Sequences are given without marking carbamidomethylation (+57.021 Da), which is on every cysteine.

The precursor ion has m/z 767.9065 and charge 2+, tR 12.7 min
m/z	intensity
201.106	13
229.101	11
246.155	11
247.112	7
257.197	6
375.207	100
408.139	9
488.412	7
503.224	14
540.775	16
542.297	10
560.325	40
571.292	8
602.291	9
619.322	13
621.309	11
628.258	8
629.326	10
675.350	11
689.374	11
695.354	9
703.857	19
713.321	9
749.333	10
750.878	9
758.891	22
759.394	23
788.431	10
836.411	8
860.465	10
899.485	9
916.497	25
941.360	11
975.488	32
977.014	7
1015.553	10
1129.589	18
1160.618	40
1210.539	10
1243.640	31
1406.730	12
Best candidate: KYNNVQLDGKPMK (0.99)
Modified residues: none
Elemental formula: C67H111N19O20S
Monoisotopic mass: 1533.7973 Da
Precursor error: +0.7 ppm
Backbone bonds with an ion: 10 of 12
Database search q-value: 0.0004
Order taken from the database: G9-K10, M12-K13
Assignments: 201.106 is internal PM-CO; 229.101 is internal PM; 375.207 is y3; 503.224 is b4-NH3; 560.325 is y5; 602.291 is b5-NH3; 619.322 is b5; 629.326 is b11^2+; 675.350 is y6; 695.354 is y12-NH3^2+; 703.857 is y12^2+; 758.891 is precursor-H2O^2+; 759.394 is precursor-NH3^2+; 788.431 is y7; 860.465 is b7; 916.497 is y8; 975.488 is b8; 1015.553 is y9; 1129.589 is y10; 1160.618 is b10; 1243.640 is y11; 1406.730 is y12

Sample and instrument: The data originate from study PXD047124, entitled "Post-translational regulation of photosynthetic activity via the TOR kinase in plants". The sample was taken from Nicotiana benthamiana. The sample: material: leaf; treatment: AZD-8055 (TOR inhibitor); dose: 10 µM. Digestion enzyme: trypsin. Spectra were recorded on Q Exactive using HCD fragmentation.